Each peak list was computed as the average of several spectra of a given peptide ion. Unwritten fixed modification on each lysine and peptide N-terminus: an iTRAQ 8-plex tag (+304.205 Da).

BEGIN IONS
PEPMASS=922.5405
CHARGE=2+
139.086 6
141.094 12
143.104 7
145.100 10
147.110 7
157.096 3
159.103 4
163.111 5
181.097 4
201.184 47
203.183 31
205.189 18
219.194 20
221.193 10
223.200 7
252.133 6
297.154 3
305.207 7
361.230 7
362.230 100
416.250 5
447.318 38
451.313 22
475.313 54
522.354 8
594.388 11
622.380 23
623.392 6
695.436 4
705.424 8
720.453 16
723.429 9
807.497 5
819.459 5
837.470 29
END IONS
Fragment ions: {"451.313": "y1", "522.354": "y2", "623.392": "y3", "720.453": "y4", "807.497": "y5", "362.230": "b1", "475.313": "b2", "622.380": "b3", "723.429": "b4", "837.470": "b5", "705.424": "b4-H2O", "819.459": "b5-H2O", "447.318": "a2", "594.388": "a3", "695.436": "a4", "305.207": "tag ion"}
Top hit: GIFTNVTSPTAK (prob. 0.99)
Modifications: only the fixed ones; Chemical formula: C69[13C]14H138N20[15N]2O24; Intensity explained: 62%; Cleavages seen: 10 of 11; Species: Arabidopsis thaliana; Stretches of unproven order: V6-T7

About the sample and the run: Organism: Arabidopsis thaliana. How were the ions fragmented? By HCD.